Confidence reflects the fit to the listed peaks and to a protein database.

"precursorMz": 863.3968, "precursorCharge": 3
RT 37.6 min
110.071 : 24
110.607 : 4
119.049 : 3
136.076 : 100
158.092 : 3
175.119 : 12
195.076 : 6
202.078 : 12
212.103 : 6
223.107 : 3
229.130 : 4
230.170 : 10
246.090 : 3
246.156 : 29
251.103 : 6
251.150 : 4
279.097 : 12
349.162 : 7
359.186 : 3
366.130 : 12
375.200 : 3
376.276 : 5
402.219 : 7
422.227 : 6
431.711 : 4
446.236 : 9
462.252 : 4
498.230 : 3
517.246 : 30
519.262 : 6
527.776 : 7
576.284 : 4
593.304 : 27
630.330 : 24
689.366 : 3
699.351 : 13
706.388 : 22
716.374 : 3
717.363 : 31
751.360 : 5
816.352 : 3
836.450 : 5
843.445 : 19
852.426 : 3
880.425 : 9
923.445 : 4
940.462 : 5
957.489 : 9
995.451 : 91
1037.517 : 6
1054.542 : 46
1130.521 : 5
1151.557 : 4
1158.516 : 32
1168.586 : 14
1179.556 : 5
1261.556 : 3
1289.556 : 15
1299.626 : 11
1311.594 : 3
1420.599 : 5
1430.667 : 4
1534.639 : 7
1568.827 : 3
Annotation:
imm(Y)	136.076
b7	995.451
y9	1054.542
b8	1158.516
b5	717.363
b3	517.246
y2	246.156
y5	593.304
imm(H)	110.071
b4	630.330
y6	706.388
y7	843.445
b9	1289.556
y10	1168.586
b5-H2O	699.351
internal YD	279.097
y1	175.119
internal SYD	366.130
y11	1299.626
intact tag	230.170
b6	880.425
y8	957.489
y4	446.236
y9^2	527.776
b2	402.219
internal PNH	349.162
b11	1534.639
internal SY	251.103
y7^2	422.227
y9-NH3^2	519.262
y9-NH3	1037.517
internal NP	212.103
a8	1130.521
b10	1420.599
y8-NH3	940.462
y12	1430.667
internal HL	251.150
y10-NH3	1151.557
y2-NH3	229.130
y1-NH3	158.092
internal SY-CO	223.107
y3	375.200
internal MN	246.090
y6-NH3	689.366
a6	852.426
a9	1261.556
Peptide candidates:
1) (tmt)-GDDISYDYMMNPNHLFAEAR - 0.99
Formula: C110[13C]4H167N28[15N]O36S2; Monoisotopic mass: 2587.1674 Da; Error: +0.4 ppm; Cleavages seen: 18 of 19; Protein: Uncharacterized protein (EU348_16240, A0A411DQI2); Precursor neutral mass: 2587.169 Da; Order not fixed by the main ion series: G1-D2

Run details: Material from Chryseobacterium sp. P567 was analysed. Experimental condition: strain: WX1; material: cells; time: 24 h; medium: doxycycline degradation medium. Digestion enzyme: trypsin. The measurements used Orbitrap Exploris 480 as the mass spectrometer and HCD for fragmentation.